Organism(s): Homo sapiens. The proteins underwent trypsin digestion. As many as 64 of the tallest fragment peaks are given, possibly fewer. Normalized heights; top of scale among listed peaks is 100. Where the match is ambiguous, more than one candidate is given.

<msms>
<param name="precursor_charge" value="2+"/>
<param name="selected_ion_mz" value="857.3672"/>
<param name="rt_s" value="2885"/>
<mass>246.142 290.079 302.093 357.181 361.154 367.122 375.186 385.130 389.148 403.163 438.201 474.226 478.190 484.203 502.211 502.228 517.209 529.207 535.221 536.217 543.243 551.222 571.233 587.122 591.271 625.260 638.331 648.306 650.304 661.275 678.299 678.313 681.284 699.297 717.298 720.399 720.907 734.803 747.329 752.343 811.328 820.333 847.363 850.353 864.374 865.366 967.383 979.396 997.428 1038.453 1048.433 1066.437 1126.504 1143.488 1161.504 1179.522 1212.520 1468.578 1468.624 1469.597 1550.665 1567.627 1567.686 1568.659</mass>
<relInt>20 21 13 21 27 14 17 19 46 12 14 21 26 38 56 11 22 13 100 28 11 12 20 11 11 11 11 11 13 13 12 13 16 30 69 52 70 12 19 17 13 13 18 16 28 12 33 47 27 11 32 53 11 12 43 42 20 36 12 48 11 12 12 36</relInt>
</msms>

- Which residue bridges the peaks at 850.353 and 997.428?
  Measured gap 147.075 versus residue mass 147.068: a match to phenylalanine (F).

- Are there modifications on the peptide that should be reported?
  Yes. On the peptide: carbamidomethylation on C12.

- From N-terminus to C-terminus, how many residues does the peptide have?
  15 residues.

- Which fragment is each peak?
  y2	246.142
y3	375.186
y4	535.221
y5	648.306
y7	850.353
y8	997.428
y10	1212.520
b3	302.093
b5	502.211
b7	717.298
b8	864.374
b9	979.396
b10	1066.437
b11	1179.522
b13	1468.578
b14	1567.686
y3-H2O	357.181
y4-H2O	517.209
b4-H2O	385.130
b5-H2O	484.203
b6-H2O	571.233
b7-H2O	699.297
b8-NH3	847.363
b10-H2O	1048.433
b11-H2O	1161.504
int. C[Carbamidomethyl]E	290.079
int. SIC[Carbamidomethyl]	361.154
int. C[Carbamidomethyl]EV	389.148
int. IC[Carbamidomethyl]E	403.163
int. SQFD	478.190
int. IC[Carbamidomethyl]EV	502.228

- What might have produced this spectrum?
  EGDTVSQFDSIC[Carbamidomethyl]EVQ [almost certain]

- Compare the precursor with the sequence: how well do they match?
  The expected m/z is 857.3672, making the error -0.1 ppm.

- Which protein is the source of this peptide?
  Lipoamide acyltransferase component of branched-chain alpha-keto acid dehydrogenase complex, mitochondrial (DBT, P11182), residues 88 to 102.

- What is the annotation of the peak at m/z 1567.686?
  m/z 1567.686 is labelled b14, which refers to the first 14 residues (EGDTVSQFDSICEV), charge 1+.